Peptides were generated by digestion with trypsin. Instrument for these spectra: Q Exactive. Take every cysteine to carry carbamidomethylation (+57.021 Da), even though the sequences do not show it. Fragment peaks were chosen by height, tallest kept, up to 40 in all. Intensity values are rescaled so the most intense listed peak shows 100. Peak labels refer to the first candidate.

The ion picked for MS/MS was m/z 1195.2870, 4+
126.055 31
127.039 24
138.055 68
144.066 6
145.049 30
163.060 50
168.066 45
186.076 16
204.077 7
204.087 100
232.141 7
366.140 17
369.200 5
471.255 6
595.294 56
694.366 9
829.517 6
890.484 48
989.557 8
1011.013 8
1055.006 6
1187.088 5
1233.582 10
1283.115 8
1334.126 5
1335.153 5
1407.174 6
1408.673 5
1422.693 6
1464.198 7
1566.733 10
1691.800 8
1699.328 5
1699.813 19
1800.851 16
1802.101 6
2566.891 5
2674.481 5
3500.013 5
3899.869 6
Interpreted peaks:
| m/z | ion |
|---|---|
| 232.141 | y2 +GR |
| 369.200 | y3 +H |
| 595.294 | y5 +PE |
| 694.366 | y6 +V |
| 890.484 | y8 +PV |
| 989.557 | y9 +V |
| 1233.582 | y23^2+ |
| 1283.115 | y24^2+ +V |
| 1407.174 | y26^2+ +FT |
| 1464.198 | y27^2+ +N |
| 471.255 | b5 |
| 138.055 | HexNAc fragment |
| 144.066 | HexNAc fragment |
| 168.066 | HexNAc-2H2O |
| 186.076 | HexNAc-H2O |
| 204.087 | HexNAc |
| 366.140 | HexHexNAc |
| 1699.328 | Y0^2+ |
| 1800.851 | Y1^2+ |
Putative IDs:
  SLGNVN(+1378.48)FTVSAEAVESQELCGSEVPVVPEHGR picked at isotope +2 [90%]
Modified residues: an N-glycan of composition HexNAc2Hex6 on N6
Elemental formula: C196H315N43O92S
Calculated monoisotopic mass: 4775.1013 Da
Bonds covered: 10 of 31
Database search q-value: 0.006
Order not fixed by the main ion series: S1-V5, F7-T8, S10-E23, P25-V26, P28-E29, G31-R32